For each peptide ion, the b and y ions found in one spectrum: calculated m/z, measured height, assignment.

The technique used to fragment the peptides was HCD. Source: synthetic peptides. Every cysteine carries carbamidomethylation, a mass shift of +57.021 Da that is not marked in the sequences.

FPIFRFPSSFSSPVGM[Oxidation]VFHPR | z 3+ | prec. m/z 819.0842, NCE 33
175.119[0.41] (y1)
205.119[0.12] (y3++)
245.128[0.29] (b2)
272.172[0.89] (y2)
409.231[0.37] (y3)
430.216[0.17] (y7++)
528.276[0.72] (y9++)
540.287[0.16] (b9++)
556.299[0.54] (y4)
655.367[0.42] (y5)
661.382[0.25] (b5)
798.914[0.11] (b14++)
802.403[0.12] (y6)
859.424[1.00] (y7)
958.493[0.38] (y8)
992.535[0.47] (b8)
1055.546[0.70] (y9)
1079.567[0.45] (b9)
1106.062[0.17] (y19++)
1142.578[0.26] (y10)
1226.636[0.20] (b10)
1229.609[0.11] (y11)
1313.668[0.21] (b11)
1400.700[0.42] (b12)

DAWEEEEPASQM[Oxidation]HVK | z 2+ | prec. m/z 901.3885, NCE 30
147.113[0.06] (y1)
187.071[0.04] (b2)
246.181[0.05] (y2)
373.151[0.37] (b3)
383.240[0.10] (y3)
457.232[0.05] (y8++)
502.193[0.27] (b4)
530.276[0.08] (y4)
631.236[0.18] (b5)
650.796[0.04] (y11++)
658.334[0.04] (y5)
715.317[0.06] (y12++)
745.366[0.13] (y6)
760.278[0.14] (b6)
808.357[0.10] (y13++)
816.403[0.06] (y7)
843.875[0.02] (y14++)
889.321[0.09] (b7)
913.456[1.00] (y8)
1042.499[0.19] (y9)
1171.541[0.16] (y10)
1300.584[0.13] (y11)
1429.626[0.04] (y12)

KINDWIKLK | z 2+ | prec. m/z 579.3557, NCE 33
147.113[0.66] (y1)
242.186[0.39] (b2)
260.197[0.55] (y2)
356.229[0.08] (b3)
388.292[0.50] (y3)
458.766[0.03] (y7++)
471.256[0.32] (b4)
501.376[0.18] (y4)
506.303[0.16] (b8++)
515.308[0.05] (y8++)
657.336[0.18] (b5)
687.455[0.32] (y5)
770.420[0.76] (b6)
802.482[0.18] (y6)
898.515[0.21] (b7)
916.525[1.00] (y7)
1011.599[0.18] (b8)
1029.609[0.55] (y8)

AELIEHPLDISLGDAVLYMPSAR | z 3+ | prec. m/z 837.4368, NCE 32
175.119[0.07] (y1)
201.087[0.10] (b2)
314.171[0.07] (b3)
427.255[0.02] (b4)
430.241[0.24] (y4)
509.764[0.02] (b9++)
556.298[0.03] (b5)
561.281[0.19] (y5)
566.306[0.01] (b10++)
609.822[0.03] (b11++)
666.364[0.03] (b12++)
693.357[0.10] (b6)
694.875[0.02] (b13++)
724.345[0.51] (y6)
752.388[0.05] (b14++)
787.907[0.04] (b15++)
837.429[1.00] (y7)
903.493[0.04] (b8)
936.497[0.16] (y8)
1007.534[0.05] (y9)
1018.520[0.11] (b9)
1122.561[0.03] (y10)
1131.604[0.09] (b10)
1179.583[0.09] (y11)
1218.636[0.10] (b11)
1331.721[0.02] (b12)
1388.742[0.03] (b13)
1503.769[0.04] (b14)
1673.875[0.02] (b16)

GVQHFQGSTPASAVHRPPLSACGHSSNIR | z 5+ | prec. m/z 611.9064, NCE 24
157.097[0.02] (b2)
377.685[0.01] (b7++)
421.201[0.03] (b8++)
422.215[0.02] (b4)
465.898[0.01] (y13+++)
471.725[0.05] (b9++)
489.278[0.01] (y4)
517.932[0.02] (y14+++)
555.770[0.01] (b11++)
563.618[0.09] (y15+++)
569.283[0.03] (b5)
576.310[0.03] (y5)
596.641[0.07] (y16+++)
601.291[0.06] (y11++)
620.320[0.06] (y17+++)
649.331[0.23] (y18+++)
673.010[0.17] (y19+++)
697.342[0.04] (b6)
698.344[0.05] (y13++)
705.361[1.00] (y20+++)
739.043[0.07] (y21+++)
754.363[0.05] (b7)
770.390[0.01] (y7)
776.394[0.01] (y14++)
787.061[0.04] (y23+++)
827.405[0.04] (b24+++)
841.395[0.06] (b8)
844.924[0.04] (y15++)
942.443[0.13] (b9)

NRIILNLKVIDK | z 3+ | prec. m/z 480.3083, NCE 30
147.113[0.33] (y1)
249.163[0.02] (b4++)
262.140[0.69] (y2)
301.697[0.02] (y5++)
305.705[0.02] (b5++)
358.239[0.01] (y6++)
375.224[0.44] (y3)
415.261[0.16] (y7++)
474.292[0.91] (y4)
483.316[0.10] (b8++)
532.851[0.02] (b9++)
602.387[0.05] (y5)
610.404[1.00] (b5)
646.906[0.01] (b11++)
662.937[0.20] (y11++)
715.471[0.01] (y6)
829.514[0.19] (y7)
837.531[0.12] (b7)
965.625[0.05] (b8)
1064.694[0.02] (b9)

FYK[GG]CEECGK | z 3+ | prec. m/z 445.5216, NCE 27
147.113[0.25] (y1)
204.134[0.39] (y2)
277.142[0.11] (b3++)
311.139[0.27] (b2)
364.165[1.00] (y3)
391.644[0.15] (y6++)
493.208[1.00] (y4)
512.713[0.56] (y7++)
553.277[0.26] (b3)
594.245[0.42] (y8++)
622.250[0.82] (y5)
713.308[0.08] (b4)
782.281[0.84] (y6)
842.350[0.06] (b5)